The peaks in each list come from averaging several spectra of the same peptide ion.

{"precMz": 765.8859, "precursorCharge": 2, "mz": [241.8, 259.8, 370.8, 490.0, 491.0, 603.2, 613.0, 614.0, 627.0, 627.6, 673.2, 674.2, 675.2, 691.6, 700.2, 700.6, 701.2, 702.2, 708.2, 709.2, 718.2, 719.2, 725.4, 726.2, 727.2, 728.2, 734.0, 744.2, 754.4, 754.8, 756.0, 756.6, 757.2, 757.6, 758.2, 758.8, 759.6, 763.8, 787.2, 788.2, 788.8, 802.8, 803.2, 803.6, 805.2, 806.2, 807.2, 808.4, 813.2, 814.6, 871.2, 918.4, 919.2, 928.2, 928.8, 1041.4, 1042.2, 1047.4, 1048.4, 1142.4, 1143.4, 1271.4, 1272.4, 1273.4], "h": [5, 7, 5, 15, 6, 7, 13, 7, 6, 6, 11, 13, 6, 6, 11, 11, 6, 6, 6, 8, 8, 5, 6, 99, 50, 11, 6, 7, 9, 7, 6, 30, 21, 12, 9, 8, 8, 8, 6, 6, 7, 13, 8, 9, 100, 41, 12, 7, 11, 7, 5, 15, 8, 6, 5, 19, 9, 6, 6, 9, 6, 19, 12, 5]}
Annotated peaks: y(4) 490.0, y(5) +L 603.2, y(6) +D 718.2, y(7) +S 805.2, y(8) +I 918.4, y(9) +E 1047.4, b(5) 613.0, b(6) +I 726.2, b(7) +S 813.2, b(8) +D 928.2, b(9) +L 1041.4, b(10) +T 1142.4, b(11) +E 1271.4, y(6)-H2O 700.2, y(7)-H2O 787.2, y(7)-NH3 788.2, b(6)-H2O 708.2, b(6)-NH3 709.2, parent-H2O 2+ 756.6, y(4) 13C 491.0, b(5) 13C 614.0, b(6) 13C 727.2, y(7) 13C 806.2, b(10) 13C 1143.4, b(11) 13C 1272.4
First choice: NLQQEISDLTEQL [near certain]
Modifications: none
Cleavages seen: 8 of 12

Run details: Sample organism: Danio rerio. Precursors were fragmented using CID. Expect fragment mass errors of up to 0.5 m/z.